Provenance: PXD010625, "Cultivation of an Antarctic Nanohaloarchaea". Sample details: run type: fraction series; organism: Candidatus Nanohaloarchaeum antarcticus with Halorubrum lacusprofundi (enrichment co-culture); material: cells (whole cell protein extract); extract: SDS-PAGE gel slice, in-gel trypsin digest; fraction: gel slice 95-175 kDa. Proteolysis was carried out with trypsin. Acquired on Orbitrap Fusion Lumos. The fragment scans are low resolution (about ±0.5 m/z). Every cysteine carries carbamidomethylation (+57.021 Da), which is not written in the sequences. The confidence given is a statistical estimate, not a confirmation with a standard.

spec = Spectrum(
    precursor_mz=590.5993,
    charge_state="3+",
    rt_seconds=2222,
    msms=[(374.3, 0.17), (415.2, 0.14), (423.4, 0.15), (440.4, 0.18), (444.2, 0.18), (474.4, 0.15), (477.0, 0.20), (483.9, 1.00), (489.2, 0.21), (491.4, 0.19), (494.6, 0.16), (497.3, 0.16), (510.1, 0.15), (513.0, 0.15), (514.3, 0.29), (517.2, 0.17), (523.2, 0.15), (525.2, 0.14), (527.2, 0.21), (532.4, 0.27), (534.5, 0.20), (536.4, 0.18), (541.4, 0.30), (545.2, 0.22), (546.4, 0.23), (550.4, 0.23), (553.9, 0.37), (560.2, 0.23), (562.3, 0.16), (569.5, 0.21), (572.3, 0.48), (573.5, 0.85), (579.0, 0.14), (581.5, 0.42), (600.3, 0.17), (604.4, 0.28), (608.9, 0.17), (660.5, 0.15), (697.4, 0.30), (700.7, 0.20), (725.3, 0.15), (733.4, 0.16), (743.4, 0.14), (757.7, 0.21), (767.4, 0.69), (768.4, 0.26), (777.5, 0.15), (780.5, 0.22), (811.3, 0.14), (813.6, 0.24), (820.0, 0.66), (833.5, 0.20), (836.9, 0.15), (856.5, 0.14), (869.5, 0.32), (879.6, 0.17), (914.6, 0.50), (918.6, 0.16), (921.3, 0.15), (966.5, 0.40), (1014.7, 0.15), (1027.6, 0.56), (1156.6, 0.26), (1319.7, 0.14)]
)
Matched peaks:
y6 767.4
y13++ 820.0
y8 1027.6
y7 914.6
y8++ 514.3
y5 604.4
y9 1156.6
y6 M+1 768.4
y4 489.2
y3 374.3
y10++ 660.5
b6-H2O or b12-H2O++ 725.3
y9++ 579.0
y10 1319.7
b6 743.4
b7 856.5
Top hit: MGDFYELFYDDARK 99%
Theoretical neutral mass: 1768.7767 Da
Precursor error: -0.3 ppm
Intensity explained: 29%
Bonds covered: 9 of 13
Order taken from the database: G2-F4, A12-K14